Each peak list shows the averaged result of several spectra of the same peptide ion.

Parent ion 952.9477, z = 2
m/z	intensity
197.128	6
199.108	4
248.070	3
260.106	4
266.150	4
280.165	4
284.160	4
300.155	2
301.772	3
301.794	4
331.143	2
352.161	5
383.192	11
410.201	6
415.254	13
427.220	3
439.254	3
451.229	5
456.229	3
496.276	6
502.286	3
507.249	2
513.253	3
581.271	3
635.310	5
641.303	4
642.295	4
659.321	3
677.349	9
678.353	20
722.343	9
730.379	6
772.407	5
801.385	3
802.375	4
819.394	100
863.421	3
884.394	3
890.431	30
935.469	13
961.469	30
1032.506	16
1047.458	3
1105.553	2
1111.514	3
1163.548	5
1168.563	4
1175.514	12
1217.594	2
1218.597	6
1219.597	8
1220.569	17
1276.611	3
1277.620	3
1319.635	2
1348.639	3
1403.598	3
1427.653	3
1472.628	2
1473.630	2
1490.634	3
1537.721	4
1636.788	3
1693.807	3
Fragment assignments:
415.254,y4+
502.286,y5+ +S
730.379,y7+ +PM
884.394,b8+
1047.458,b9+ +Y
1175.514,b10+ +Q
1403.598,b12+ +PM
1490.634,b13+ +S
801.385,y14-NH3++
1111.514,b10-CH4SO+
1472.628,b13-H2O+
1473.630,b13-H2O+ iso1
Possible sequences:
1) GNDM[Oxidation]ISHLYQPMSPSVL | fairly high
Modified residues: oxidation on M4 | Calculated mass: 1903.8808 Da | Explained intensity: 12% | Bonds covered: 5 of 16 | Organism: Escherichia coli | Order not shown by the fragments: G1-L8, P11-M12, P14-L17

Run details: The analysed material came from Escherichia coli. Frag. method: HCD.